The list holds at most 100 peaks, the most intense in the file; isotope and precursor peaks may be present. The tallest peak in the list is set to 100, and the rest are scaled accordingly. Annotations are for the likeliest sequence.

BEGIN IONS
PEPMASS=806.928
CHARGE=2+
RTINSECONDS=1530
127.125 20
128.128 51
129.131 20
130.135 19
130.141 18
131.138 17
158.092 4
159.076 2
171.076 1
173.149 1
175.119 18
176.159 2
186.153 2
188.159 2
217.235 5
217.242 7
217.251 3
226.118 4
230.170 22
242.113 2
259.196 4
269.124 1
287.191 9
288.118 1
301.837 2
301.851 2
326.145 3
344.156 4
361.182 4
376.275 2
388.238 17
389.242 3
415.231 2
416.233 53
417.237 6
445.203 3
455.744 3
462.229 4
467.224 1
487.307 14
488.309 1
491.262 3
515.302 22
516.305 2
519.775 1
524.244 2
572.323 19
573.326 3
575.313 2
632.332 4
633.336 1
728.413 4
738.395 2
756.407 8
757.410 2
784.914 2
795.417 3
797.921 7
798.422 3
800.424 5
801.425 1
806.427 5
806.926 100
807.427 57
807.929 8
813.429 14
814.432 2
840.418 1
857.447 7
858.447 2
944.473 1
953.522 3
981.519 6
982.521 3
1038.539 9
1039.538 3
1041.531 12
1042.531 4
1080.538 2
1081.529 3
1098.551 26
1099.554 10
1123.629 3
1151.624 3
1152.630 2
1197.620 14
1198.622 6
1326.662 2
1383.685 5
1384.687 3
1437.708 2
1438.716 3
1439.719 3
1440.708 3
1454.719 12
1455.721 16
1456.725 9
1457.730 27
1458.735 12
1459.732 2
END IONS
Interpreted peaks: 175.12 = y1 +R | 361.18 = y3 +GQ(+0.98) | 462.23 = y4 +T | 575.31 = y5 +L | 632.33 = y6 +G | 800.42 = y8 +PA | 857.45 = y9 +G | 944.47 = y10 +S | 1041.53 = y11 +P | 1098.55 = y12 +G | 1197.62 = y13 +V | 1326.66 = y14 +E | 287.19 = b1 +(+229.16)-G | 416.23 = b2 +E | 515.30 = b3 +V | 572.32 = b4 +G | 756.41 = b6 +PS | 813.43 = b7 +G | 981.52 = b9 +PA | 1038.54 = b10 +G | 1151.62 = b11 +L | 158.09 = y1-NH3 | 344.16 = y3-NH3 | 445.20 = y4-NH3 | 840.42 = y9-NH3 | 1080.54 = y12-H2O | 1081.53 = y12-NH3 | 738.40 = b6-H2O | 795.42 = b7-H2O | 259.20 = a1 | 388.24 = a2 | 487.31 = a3 | 728.41 = a6 | 953.52 = a9 | 1123.63 = a11 | 797.92 = p-H2O²⁺ | 806.93 = p²⁺ | 159.08 = internal TG | 226.12 = internal GPA | 242.11 = internal GPS | 288.12 = internal TGQ(+0.98) | 467.22 = internal PSGPAG | 230.17 = whole tag | 127.13 = reporter | 128.13 = reporter | 129.13 = reporter | 130.14 = reporter | 130.14 = reporter | 131.14 = reporter | 389.24 = a2 13C | 417.24 = b2 13C | 488.31 = a3 13C | 516.31 = b3 13C | 573.33 = b4 13C | 633.34 = y6 13C | 757.41 = b6 13C | 798.42 = p-H2O²⁺ 13C | 801.43 = y8 13C | 807.43 = p²⁺ 13C | 807.93 = p²⁺ 13C2 | 814.43 = b7 13C | 858.45 = y9 13C | 982.52 = b9 13C | 1039.54 = b10 13C | 1042.53 = y11 13C | 1099.55 = y12 13C | 1152.63 = b11 13C | 1198.62 = y13 13C
Ranked matches: {"(+229.16)-GEVGPSGPAGLTGQ(+0.98)R": "near certain"}
Modifications: a TMT 6/10/11-plex tag on the N-terminus and deamidation on Q14; Formula: C65[13C]4H114N19[15N]O24; Matched intensity: 83%; Backbone bonds with an ion: 12 of 14; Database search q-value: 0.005; Residues whose order the peaks leave open: P8-A9, G13-Q14

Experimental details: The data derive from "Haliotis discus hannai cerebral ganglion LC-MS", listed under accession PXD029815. Taxon: Haliotis discus hannai. Experimental condition: run type: fraction series; material: cerebral ganglion; time of day: 00:00 (group D) and 12:00 (group L) mixed in TMT set. Proteolytic enzyme: trypsin. The spectra come from LTQ FT, and fragmentation was by HCD.